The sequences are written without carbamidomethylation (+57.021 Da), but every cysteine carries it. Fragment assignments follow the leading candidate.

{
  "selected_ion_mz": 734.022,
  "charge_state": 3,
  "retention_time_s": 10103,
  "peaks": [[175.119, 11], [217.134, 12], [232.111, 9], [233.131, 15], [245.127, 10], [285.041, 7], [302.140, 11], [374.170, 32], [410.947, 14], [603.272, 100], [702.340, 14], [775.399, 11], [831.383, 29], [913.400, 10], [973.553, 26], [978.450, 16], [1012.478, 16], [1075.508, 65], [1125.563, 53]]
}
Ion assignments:
y1 +R	175.119
y5	603.272
y5++	302.140
y6 +V	702.340
y7 +E	831.383
y8 +F	978.450
y9 +P	1075.508
b8	913.400
b9 +V	1012.478
b10 +L	1125.563
a2	233.131
PF-CO internal	217.134
PF internal	245.127
PFE internal	374.170
Plausible peptides:
- M(+15.99)LDLGTHEVLPFEVPSEDR (very likely, 90%)
Molecular formula: C96H150N24O33S | Matched intensity: 86% | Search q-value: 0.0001 | Source protein: GS catalytic domain-containing protein (GLNN, B8CGK1) | Residues: 360-378 | Neutral mass: 2199.044 Da

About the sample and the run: Conditions of this sample: organism: Thalassiosira pseudonana; strain: CCMP1335; material: whole cells; treatment: zinc added (no cobalt); time: log phase; medium: EDTA-buffered trace metal seawater medium. Enzyme: trypsin. Analysis was carried out on Q Exactive.